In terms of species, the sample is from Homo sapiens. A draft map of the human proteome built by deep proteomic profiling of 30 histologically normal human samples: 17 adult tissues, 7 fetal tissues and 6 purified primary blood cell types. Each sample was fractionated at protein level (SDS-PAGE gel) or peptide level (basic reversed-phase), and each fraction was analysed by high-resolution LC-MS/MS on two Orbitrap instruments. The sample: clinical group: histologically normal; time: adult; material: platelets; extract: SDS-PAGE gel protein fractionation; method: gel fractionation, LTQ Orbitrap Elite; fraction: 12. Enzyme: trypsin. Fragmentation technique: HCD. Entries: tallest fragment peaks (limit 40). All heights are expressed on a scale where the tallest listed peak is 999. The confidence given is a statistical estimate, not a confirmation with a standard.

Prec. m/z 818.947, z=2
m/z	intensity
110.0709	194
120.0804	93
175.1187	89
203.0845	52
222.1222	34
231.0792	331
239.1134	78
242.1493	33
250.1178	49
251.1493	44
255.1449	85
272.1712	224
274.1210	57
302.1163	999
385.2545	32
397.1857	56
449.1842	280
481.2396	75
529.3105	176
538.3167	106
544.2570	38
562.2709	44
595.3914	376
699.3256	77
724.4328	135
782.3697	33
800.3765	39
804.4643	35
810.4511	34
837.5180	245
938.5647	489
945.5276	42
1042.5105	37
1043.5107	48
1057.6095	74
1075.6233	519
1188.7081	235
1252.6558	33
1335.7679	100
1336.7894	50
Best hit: (ac)-GMAFLHTLEPLIPR
Conf.: secure, 99%
PTMs: acetylation on the N-terminus; Formula: C76H121N19O19S; Bonds covered: 11 of 13; Protein match: Scaffold protein ILK (ILK, Q13418); Position in protein: 304-317; Protein's organism: Homo sapiens; Measured neutral mass: 1635.879 Da
Explained peaks: 110.0709 imm H | 120.0804 imm F | 175.1187 y1 | 203.0845 a2 | 231.0792 b2 | 239.1134 internal-HT | 251.1493 internal-LH | 255.1449 y2-NH3 | 272.1712 y2 | 274.1210 a3 | 302.1163 b3 | 385.2545 y3 | 449.1842 b4 | 481.2396 internal-HTLE | 529.3105 y9-H2O++ | 538.3167 y9++ | 544.2570 b5-H2O | 562.2709 b5 | 595.3914 y5 | 699.3256 b6 | 724.4328 y6 | 782.3697 b7-H2O | 800.3765 b7 | 837.5180 y7 | 938.5647 y8 | 1057.6095 y9-H2O | 1075.6233 y9 | 1188.7081 y10 | 1335.7679 y11